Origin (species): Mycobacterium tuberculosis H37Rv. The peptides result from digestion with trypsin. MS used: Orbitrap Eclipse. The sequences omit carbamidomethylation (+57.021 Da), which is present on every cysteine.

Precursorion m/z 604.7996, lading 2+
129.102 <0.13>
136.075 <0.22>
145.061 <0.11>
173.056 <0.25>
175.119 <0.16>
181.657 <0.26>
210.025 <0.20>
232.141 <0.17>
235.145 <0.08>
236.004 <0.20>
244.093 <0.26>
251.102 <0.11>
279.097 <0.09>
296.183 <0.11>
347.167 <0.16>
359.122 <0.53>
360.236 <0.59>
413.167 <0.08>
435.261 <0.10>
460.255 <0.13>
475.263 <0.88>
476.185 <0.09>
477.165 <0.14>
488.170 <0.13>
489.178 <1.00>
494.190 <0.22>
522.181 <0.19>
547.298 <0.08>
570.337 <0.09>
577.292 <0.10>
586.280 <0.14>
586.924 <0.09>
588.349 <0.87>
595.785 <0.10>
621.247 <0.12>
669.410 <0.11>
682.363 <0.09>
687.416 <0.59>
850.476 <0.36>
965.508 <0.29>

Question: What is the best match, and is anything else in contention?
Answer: DGADYVIN(deam)GRK, very high

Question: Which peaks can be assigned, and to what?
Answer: y3 at 360.236, y4 at 475.263, y5 at 588.349, y6 at 687.416, y7 at 850.476, y8 at 965.508, b2 at 173.056, b3 at 244.093, b4 at 359.122, b5 at 522.181, b6 at 621.247, y1-18 at 129.102, a2 at 145.061, a5 at 494.190, int. DY-28 at 251.102, int. DY at 279.097, immonium Y at 136.075